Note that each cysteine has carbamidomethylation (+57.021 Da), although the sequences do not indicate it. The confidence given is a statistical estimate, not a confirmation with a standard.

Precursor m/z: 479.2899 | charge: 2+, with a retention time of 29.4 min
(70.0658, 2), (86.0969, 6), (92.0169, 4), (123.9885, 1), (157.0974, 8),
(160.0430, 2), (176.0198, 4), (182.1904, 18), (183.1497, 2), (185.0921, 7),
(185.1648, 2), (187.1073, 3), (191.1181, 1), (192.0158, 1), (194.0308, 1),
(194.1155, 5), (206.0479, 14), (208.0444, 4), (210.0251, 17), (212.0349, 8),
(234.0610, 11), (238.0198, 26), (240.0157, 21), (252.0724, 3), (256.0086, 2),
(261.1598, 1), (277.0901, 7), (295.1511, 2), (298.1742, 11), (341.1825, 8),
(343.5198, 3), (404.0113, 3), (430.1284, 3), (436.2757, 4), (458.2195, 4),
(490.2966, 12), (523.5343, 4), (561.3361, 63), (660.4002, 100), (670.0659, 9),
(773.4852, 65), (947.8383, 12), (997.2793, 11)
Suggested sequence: SPIVATTIR
ID confidence: 99%
Modified residues: none
Monoisotopic mass: 956.5655 Da
Bonds covered: 4 of 8
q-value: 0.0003
Neutral mass: 956.565 Da
Peak labels:
| m/z | ion |
|---|---|
| 70.0658 | imm. P |
| 86.0969 | imm. L/I |
| 157.0974 | a2 |
| 185.0921 | b2 |
| 298.1742 | b3 |
| 490.2966 | y4 |
| 561.3361 | y5 |
| 660.4002 | y6 |
| 773.4852 | y7 |

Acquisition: Cleavage enzyme: trypsin. For these measurements the instrument was Q Exactive.